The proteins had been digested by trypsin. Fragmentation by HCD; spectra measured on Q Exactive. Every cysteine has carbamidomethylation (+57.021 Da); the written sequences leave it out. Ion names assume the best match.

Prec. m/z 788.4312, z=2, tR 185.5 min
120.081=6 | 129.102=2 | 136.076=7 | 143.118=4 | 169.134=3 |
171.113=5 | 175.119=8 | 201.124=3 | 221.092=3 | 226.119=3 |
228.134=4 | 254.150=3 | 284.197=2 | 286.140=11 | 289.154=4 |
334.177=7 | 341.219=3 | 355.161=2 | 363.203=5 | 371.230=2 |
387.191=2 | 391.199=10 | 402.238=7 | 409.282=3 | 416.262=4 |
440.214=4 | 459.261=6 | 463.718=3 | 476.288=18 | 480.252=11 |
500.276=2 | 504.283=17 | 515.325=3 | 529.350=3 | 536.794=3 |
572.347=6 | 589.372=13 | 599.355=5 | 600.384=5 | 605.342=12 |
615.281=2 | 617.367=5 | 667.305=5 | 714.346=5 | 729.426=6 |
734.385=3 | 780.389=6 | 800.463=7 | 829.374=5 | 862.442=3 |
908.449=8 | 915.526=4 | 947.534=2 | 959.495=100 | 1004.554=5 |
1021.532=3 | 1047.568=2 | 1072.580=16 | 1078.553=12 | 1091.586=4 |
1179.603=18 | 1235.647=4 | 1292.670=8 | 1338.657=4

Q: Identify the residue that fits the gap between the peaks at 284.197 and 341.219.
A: A gap of 57.022 fits glycine (G), residue mass 57.021.

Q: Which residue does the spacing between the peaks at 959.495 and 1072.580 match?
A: gap=113.085; residue=leucine or isoleucine (L/I); residue mass=113.084

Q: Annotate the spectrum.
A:
mz,ion
175.12,y1 +R
605.34,y5
734.39,y6 +E
862.44,y7 +Q
959.50,y8 +P
480.25,y8^2
1072.58,y9 +L
536.79,y9^2
1235.65,y10 +Y
1292.67,y11 +G
171.11,b2 +LG
284.20,b3 +L
341.22,b4 +G
504.28,b5 +Y
617.37,b6 +L
599.36,b6-18
143.12,a2
476.29,a5
589.37,a6
221.09,internal GY
226.12,internal PQ
228.13,internal GLG
334.18,internal LGY
355.16,internal PQE
391.20,internal GLGY
120.08,Imm-F
136.08,Imm-Y

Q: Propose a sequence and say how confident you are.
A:
#1 LGLGYLPQEPSVFR	secure
Probably mixed in: GLDLTGLQIAEEYR [z=2] - b3 286.14, b5 500.28, y5 667.31, y6 780.39, y7 908.45, y8 1021.53, y9 1078.55, y10 1179.60